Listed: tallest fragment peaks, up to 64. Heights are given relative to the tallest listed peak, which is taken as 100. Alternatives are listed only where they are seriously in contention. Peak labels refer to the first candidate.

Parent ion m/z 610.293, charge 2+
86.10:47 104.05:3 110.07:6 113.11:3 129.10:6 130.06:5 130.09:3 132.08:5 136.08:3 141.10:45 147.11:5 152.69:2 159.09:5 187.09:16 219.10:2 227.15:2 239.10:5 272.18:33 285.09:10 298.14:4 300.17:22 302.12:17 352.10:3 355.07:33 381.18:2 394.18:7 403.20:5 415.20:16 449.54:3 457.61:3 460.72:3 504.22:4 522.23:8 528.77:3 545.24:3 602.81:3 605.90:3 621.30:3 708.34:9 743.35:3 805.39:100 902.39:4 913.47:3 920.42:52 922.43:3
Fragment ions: 147.11 y1 +K; 394.18 y3 +SC[Carbamidomethyl]; 522.23 y4 +Q; 621.30 y5 +V; 708.34 y6 +S; 805.39 y7 +P; 403.20 y7^2; 920.42 y8 +D; 300.17 b2 +LW; 415.20 b3 +D; 129.10 y1-H2O; 130.09 y1-NH3; 504.22 y4-H2O; 545.24 y9-NH3^2; 272.18 a2; 302.12 int(WD); 86.10 L/I immonium; 159.09 W immonium
Potential peptides:
1) LWDPSVQSC[Carbamidomethyl]K | 0.99
Mods: carbamidomethylation on C9
Formula: C53H82N14O17S
Matched intensity: 66%
Species: Homo sapiens
Observed mass: 1218.571 Da
Order not fixed by the main ion series: L1-W2, S8-C9

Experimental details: Source organism: Homo sapiens. Digestion of the proteins employed trypsin. Fragmentation type: HCD.